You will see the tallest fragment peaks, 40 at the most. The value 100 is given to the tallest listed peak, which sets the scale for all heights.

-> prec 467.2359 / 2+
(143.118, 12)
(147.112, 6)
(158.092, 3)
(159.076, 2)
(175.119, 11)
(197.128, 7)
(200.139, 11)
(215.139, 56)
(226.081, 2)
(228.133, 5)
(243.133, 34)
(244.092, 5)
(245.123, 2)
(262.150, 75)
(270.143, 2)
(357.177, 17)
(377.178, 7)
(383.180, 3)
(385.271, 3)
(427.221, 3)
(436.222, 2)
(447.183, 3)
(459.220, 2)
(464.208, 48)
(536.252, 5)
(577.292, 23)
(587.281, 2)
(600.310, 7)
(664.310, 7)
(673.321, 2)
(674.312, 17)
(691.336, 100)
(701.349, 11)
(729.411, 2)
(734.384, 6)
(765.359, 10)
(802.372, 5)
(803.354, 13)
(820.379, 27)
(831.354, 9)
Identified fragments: [(175.119, "y1"), (262.150, "y2"), (377.178, "y3"), (464.208, "y4"), (577.292, "y5"), (691.336, "y6"), (820.379, "y7"), (243.133, "b2"), (357.177, "b3"), (158.092, "y1-17"), (245.123, "y2-17"), (447.183, "y4-17"), (673.321, "y6-18"), (674.312, "y6-17"), (802.372, "y7-18"), (803.354, "y7-17"), (215.139, "a2"), (200.139, "int. NI-28"), (226.081, "int. EN-18"), (228.133, "int. NI"), (244.092, "int. EN")]
Candidate sequences:
#1 LENISDSR 99%
Modifications: none; Calculated monoisotopic mass: 932.4563 Da; Intensity explained: 82%; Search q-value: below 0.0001; Source protein: PilZ domain-containing protein (B9G79_13565, A0A1Z3NAK9); Residues: 85-92; Precursor neutral mass: 932.457 Da; Order taken from the database: none

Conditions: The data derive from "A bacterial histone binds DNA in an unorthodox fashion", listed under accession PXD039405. Recorded for this sample: organism: Bdellovibrio bacteriovorus; material: cells; extract: whole cell extract; method: Q Exactive, HCD, 120 min gradient. Digestion: trypsin. Ion dissociation was performed by HCD.